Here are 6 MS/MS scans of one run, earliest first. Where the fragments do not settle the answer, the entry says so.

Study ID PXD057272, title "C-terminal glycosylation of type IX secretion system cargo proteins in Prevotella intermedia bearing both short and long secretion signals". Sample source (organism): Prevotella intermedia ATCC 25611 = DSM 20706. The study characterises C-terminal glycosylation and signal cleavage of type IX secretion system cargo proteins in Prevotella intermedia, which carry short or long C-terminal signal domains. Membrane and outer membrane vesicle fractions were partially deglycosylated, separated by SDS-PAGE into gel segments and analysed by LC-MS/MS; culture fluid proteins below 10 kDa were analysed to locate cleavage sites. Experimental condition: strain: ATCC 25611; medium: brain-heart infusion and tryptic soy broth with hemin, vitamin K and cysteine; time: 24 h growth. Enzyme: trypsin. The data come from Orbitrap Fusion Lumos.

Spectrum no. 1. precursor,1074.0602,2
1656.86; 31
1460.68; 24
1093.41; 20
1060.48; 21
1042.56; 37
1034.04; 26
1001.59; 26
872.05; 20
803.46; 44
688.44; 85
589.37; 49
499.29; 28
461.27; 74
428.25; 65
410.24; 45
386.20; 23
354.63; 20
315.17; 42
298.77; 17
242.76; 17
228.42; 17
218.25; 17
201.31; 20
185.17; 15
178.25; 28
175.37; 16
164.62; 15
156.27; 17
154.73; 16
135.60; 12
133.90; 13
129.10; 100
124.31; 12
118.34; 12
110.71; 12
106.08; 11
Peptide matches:
#1 ADKLANGSNQM(ox)VVDVKGTGVK, high, 90%
Fragment matches:
| m/z | ion |
|---|---|
| 129.10 | y1-H2O |
| 315.17 | b3 |
| 410.24 | b4-H2O |
| 428.25 | b4 |
| 461.27 | y5 |
| 499.29 | b5 |
| 589.37 | y6 |
| 688.44 | y7 |
| 803.46 | y8 |
| 1001.59 | y10 |

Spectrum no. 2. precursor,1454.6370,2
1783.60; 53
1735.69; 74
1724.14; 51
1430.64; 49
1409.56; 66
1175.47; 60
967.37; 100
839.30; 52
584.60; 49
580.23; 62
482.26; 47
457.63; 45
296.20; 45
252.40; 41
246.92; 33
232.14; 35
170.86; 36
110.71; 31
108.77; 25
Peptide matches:
#1 VTIANEQMQSAPNDFSHAGASGDC(cam)GMGR, high, 90%
Fragment matches:
| m/z | ion |
|---|---|
| 232.14 | y2 |
| 296.20 | b3-H2O |
| 482.26 | b5-NH3 |
| 580.23 | y5 |
| 967.37 | y10 |
| 1175.47 | y12 |
| 1409.56 | y14 |
| 1735.69 | y17 |

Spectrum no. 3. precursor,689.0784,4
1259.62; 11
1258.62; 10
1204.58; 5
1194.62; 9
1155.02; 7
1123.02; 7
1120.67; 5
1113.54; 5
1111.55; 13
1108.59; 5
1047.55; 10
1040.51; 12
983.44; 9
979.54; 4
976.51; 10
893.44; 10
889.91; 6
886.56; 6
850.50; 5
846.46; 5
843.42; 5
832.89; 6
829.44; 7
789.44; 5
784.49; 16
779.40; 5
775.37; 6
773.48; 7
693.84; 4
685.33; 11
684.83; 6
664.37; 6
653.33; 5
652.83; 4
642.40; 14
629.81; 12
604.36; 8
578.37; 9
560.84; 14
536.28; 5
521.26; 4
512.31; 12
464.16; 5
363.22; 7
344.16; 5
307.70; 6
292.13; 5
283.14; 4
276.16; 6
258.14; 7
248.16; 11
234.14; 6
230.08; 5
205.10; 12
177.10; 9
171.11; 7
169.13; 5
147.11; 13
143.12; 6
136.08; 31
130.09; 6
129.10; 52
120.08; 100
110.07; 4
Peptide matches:
#1 FGIKPVM(ox)GEDNYQFAFNDKM(ox)IEK, very high, 99%
Fragment matches:
| m/z | ion |
|---|---|
| 120.08 | immonium F |
| 129.10 | y1-H2O |
| 130.09 | y1-NH3 |
| 136.08 | immonium Y |
| 143.12 | int GI-CO |
| 147.11 | y1 |
| 171.11 | int GI |
| 177.10 | a2 |
| 205.10 | b2 |
| 230.08 | int DN |
| 258.14 | y2-H2O |
| 276.16 | y2 |
| 292.13 | int YQ |
| 344.16 | int PVM(ox) |
| 536.28 | y4 |
| 629.81 | y10 2+ |
| 642.40 | b6 |
| 664.37 | y5 |
| 684.83 | p-NH3 4+ |
| 685.33 | y11-NH3 2+ |
| 693.84 | y11 2+ |
| 775.37 | y12 2+ |
| 779.40 | y6 |
| 789.44 | b7 |
| 829.44 | y7-CH4SO |
| 846.46 | b8 |
| 889.91 | y14 2+ |
| 893.44 | y7 |
| 976.51 | y8-CH4SO |
| 1040.51 | y8 |
| 1047.55 | y9-CH4SO |
| 1111.55 | y9 |
| 1194.62 | y10-CH4SO |
| 1204.58 | b11 |
| 1258.62 | y10 |
| 1259.62 | y10 iso1 |

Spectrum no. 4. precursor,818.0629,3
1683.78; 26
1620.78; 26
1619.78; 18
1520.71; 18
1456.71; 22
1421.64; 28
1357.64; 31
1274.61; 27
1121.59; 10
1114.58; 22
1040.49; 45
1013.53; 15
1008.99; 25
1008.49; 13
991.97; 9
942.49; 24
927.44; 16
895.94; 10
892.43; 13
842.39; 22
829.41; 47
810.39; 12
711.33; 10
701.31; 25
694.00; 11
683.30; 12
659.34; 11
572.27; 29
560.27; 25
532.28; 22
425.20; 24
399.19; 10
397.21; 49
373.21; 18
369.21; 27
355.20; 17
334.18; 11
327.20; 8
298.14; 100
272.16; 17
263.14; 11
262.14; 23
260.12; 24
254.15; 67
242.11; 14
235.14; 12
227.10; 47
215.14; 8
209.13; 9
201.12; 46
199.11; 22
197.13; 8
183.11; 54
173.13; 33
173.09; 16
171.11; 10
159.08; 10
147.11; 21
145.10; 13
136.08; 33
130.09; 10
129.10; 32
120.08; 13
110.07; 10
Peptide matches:
#1 ISATPEAVYVM(ox)C(cam)TAIKEFYDK, very high, 99%
Fragment matches:
| m/z | ion |
|---|---|
| 120.08 | immonium F |
| 129.10 | y1-H2O |
| 130.09 | y1-NH3 |
| 136.08 | immonium Y |
| 145.10 | int AT-CO |
| 147.11 | y1 |
| 159.08 | int SA |
| 171.11 | int AV |
| 173.09 | int AT |
| 173.13 | a2 |
| 183.11 | b2-H2O |
| 199.11 | int TP |
| 201.12 | b2 |
| 227.10 | int PE |
| 235.14 | int VY-CO |
| 242.11 | int SAT-H2O |
| 254.15 | b3-H2O |
| 260.12 | int SAT |
| 262.14 | y2 |
| 263.14 | int VY |
| 272.16 | b3 |
| 298.14 | int PEA |
| 334.18 | int AVY |
| 355.20 | b4-H2O |
| 373.21 | b4 |
| 397.21 | int PEAV |
| 399.19 | int ATPE |
| 425.20 | y3 |
| 560.27 | int PEAVY |
| 572.27 | y4 |
| 659.34 | int PEAVYV |
| 683.30 | y5-H2O |
| 701.31 | y5 |
| 711.33 | y11 2+ |
| 810.39 | y13-CH4SO 2+ |
| 829.41 | y6 |
| 842.39 | y13 2+ |
| 927.44 | y15 2+ |
| 942.49 | y7 |
| 991.97 | y16 2+ |
| 1008.49 | y17-CH4SO 2+ |
| 1008.99 | y17-CH4SO 2+ iso1 |
| 1013.53 | y8 |
| 1040.49 | y17 2+ |
| 1114.58 | y9 |
| 1274.61 | y10 |
| 1357.64 | y11-CH4SO |
| 1421.64 | y11 |
| 1456.71 | y12-CH4SO |
| 1520.71 | y12 |
| 1619.78 | y13-CH4SO |
| 1620.78 | y13-CH4SO iso1 |
| 1683.78 | y13 |

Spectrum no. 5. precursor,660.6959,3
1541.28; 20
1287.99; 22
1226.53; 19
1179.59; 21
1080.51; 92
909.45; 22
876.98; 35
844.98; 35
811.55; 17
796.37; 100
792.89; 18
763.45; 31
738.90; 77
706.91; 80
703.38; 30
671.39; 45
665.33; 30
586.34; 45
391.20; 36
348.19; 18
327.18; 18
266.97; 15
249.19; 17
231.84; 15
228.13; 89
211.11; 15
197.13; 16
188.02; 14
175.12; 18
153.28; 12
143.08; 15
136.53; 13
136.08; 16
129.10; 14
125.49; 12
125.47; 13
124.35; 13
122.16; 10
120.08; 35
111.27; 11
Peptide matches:
#1 INYLAYAPEIAAVM(ox)LRR, high, 90%
Fragment matches:
| m/z | ion |
|---|---|
| 136.08 | immonium Y |
| 175.12 | y1 |
| 211.11 | b2-NH3 |
| 228.13 | b2 |
| 348.19 | int YLA |
| 391.20 | b3 |
| 586.34 | y10 2+ |
| 671.39 | y12-CH4SO 2+ |
| 703.38 | y12 2+ |
| 706.91 | y13-CH4SO 2+ |
| 738.90 | y13 2+ |
| 844.98 | y15-CH4SO 2+ |
| 876.98 | y15 2+ |

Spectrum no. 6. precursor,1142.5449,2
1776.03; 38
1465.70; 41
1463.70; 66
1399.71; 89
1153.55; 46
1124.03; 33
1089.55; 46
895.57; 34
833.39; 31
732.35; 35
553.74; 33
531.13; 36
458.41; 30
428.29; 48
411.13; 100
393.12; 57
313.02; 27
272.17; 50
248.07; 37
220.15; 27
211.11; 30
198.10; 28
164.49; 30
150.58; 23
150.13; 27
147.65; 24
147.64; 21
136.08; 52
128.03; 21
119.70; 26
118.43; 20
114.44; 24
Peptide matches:
#1 C(cam)SYITPVPGGVGPM(ox)TIC(cam)SLMK, very low, 35%
#2 C(cam)SYITPVPGGVGPMTIC(cam)SLM(ox)K, very low, 25%
The site of the modification is ambiguous.
Fragment matches (first sequence):
| m/z | ion |
|---|---|
| 136.08 | immonium Y |
| 248.07 | b2 |
| 393.12 | b3-H2O |
| 411.13 | b3 |
| 732.35 | y14 2+ |
| 1153.55 | y10 |
| 1399.71 | y14-CH4SO |
| 1463.70 | y14 |